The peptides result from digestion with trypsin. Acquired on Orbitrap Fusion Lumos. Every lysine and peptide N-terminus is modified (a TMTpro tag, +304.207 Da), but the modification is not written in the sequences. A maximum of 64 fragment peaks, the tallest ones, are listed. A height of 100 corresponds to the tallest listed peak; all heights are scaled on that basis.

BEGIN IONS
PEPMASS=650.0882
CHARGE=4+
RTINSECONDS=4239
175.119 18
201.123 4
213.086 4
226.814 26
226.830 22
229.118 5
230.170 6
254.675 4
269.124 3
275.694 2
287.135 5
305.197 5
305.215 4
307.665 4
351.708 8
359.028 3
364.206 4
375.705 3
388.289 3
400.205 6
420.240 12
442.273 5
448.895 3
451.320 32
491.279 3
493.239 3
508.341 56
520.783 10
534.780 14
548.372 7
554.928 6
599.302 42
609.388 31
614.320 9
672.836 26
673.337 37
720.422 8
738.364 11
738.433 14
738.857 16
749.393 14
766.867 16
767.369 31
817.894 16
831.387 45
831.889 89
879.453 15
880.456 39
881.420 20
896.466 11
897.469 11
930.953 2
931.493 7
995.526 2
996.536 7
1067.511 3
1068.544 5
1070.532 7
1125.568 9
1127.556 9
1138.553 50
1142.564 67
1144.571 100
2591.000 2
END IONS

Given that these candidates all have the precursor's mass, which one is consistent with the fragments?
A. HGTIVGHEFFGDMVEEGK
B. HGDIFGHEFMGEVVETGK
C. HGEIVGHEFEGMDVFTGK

B (HGDIFGHEFMGEVVETGK). b and y ion matches: 5 for A, 18 for B and 6 for C.

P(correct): 0.99
Fragment assignments:
254.68,y2^2
305.20,y3^2
305.22,intact tag
307.67,b3^2
364.21,b4^2
442.27,b1
448.90,b9^3
451.32,y1
508.34,y2
534.78,b7^2
599.30,b8^2
609.39,y3
614.32,b3
672.84,b9^2
673.34,b9^2 M+1
720.42,y4-H2O
738.43,y4
766.87,b11^2
831.39,b12^2
831.89,b12^2 M+1
931.49,b6
1068.54,b7